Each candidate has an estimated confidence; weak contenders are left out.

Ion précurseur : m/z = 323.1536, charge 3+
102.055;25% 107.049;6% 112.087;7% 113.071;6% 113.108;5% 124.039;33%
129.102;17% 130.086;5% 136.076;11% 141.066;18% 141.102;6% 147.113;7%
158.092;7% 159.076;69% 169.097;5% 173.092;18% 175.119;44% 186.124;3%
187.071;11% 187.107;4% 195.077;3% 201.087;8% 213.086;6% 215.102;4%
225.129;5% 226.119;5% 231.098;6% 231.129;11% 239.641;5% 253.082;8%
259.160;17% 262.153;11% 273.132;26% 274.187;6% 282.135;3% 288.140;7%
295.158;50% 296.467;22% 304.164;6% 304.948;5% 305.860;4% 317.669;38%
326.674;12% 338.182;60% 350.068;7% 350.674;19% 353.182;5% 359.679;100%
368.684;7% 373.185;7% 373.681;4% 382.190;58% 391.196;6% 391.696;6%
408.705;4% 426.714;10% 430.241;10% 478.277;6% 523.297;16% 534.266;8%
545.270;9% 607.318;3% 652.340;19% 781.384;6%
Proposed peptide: DAEEK(cam)YR
Match confidence: 0.90
Modifications: carbamidomethylation on K5; Elemental formula: C40H62N12O16; Share of listed intensity explained: 43%; Cleavages seen: 6 of 6; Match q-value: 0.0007; Source protein: DNA repair protein RAD50 (RAD50, Q92878); Protein positions: 1099-1105; Organism: Homo sapiens; Order not shown by the fragments: none
Ions assigned:
  102.055 imm(E)
  112.087 imm(R-NH3)
  136.076 imm(Y)
  158.092 y1-NH3
  159.076 a2
  175.119 y1
  187.071 b2
  262.153 y3^2+
  317.669 y4-H2O^2+
  326.674 y4^2+
  338.182 y2
  382.190 y5-H2O^2+
  391.196 y5^2+
  426.714 y6^2+
  523.297 y3
  652.340 y4
  781.384 y5

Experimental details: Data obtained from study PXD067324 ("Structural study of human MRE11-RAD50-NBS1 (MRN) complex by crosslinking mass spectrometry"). The sample is from Homo sapiens. Sample conditions: material: purified recombinant MRN complex with ATM and DNA; strain: Expi293F (expression host); treatment: BS3 crosslinking with 80 bp dsDNA, ATP and ATM; extract: in-gel trypsin digest. The digestion used trypsin. Acquisition was done on Orbitrap Exploris 480. Note that fragments of known charge are reported as if singly charged.